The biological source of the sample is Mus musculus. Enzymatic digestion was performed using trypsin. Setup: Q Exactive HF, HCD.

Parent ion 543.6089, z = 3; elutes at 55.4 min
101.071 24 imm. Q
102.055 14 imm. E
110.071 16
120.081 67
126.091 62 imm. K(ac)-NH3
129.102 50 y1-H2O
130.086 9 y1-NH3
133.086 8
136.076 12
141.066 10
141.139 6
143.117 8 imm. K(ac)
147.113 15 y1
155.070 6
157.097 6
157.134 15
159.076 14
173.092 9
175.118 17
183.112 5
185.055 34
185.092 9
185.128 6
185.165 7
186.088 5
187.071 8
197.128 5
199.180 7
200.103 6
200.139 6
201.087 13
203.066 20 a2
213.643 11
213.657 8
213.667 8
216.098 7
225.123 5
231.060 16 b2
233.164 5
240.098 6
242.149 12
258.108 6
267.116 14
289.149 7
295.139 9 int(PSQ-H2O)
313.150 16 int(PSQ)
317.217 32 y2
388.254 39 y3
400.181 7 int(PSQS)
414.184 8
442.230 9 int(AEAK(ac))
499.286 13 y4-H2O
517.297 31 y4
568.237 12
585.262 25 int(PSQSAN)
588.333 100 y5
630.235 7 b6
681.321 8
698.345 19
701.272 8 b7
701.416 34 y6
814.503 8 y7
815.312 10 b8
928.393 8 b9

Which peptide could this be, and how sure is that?
1. DDPSQSANLLAEAK(ac)K, 0.90